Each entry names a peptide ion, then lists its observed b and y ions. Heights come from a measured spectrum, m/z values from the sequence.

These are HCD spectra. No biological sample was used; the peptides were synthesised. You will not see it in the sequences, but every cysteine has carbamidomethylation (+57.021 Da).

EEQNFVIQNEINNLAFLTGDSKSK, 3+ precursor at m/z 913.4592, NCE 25
147.1128: 43 y1
234.1448: 34 y2
259.0925: 65 b2
387.1510: 70 b3
449.2718: 68 y4
491.7638: 34 y9++
501.1940: 61 b4
527.2824: 57 y10++
621.3203: 83 y6
648.2624: 206 b5
697.8674: 76 y13++
722.3679: 218 y7
747.3308: 132 b6
754.4094: 45 y14++
818.9307: 63 y15++
835.4520: 154 y8
860.4149: 59 b7
875.9521: 219 y16++
939.9814: 559 y17++
982.5204: 190 y9
996.5234: 999 y18++
1046.0576: 757 y19++
1053.5575: 156 y10
1119.5919: 252 y20++
1176.6133: 239 y21++
1240.6426: 82 y22++
1394.7274: 56 y13

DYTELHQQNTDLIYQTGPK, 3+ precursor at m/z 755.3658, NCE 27
147.1128: 46 y1
244.1656: 92 y2
279.0975: 246 b2
301.1870: 90 y3
347.1819: 22 y6++
380.1452: 85 b3
402.2347: 134 y4
403.7240: 60 y7++
444.1983: 11 b7++
460.2660: 25 y8++
508.2276: 37 b8++
509.1878: 24 b4
530.2933: 161 y5
565.2491: 58 b9++
615.7729: 101 b10++
622.2719: 21 b5
673.2864: 161 b11++
693.3566: 999 y6
729.8284: 46 b12++
753.3834: 20 y13++
759.3308: 49 b6
806.4407: 538 y7
821.9128: 97 y14++
878.4548: 67 y15++
887.3893: 54 b7
919.5247: 232 y8
942.9761: 80 y16++
993.5000: 257 y17++
1015.4479: 85 b8
1034.5516: 215 y9
1129.4908: 58 b9
1135.5994: 62 y10
1249.6423: 43 y11
1345.5656: 142 b11
1377.7009: 20 y12
1458.6495: 79 b12

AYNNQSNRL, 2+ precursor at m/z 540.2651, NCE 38
132.1019: 21 y1
235.1077: 233 b2
288.2030: 87 y2
309.1719: 9 y5++
349.1506: 53 b3
402.2459: 177 y3
463.1936: 21 b4
489.2780: 663 y4
617.3365: 375 y5
731.3795: 537 y6
845.4224: 999 y7
1008.4857: 43 y8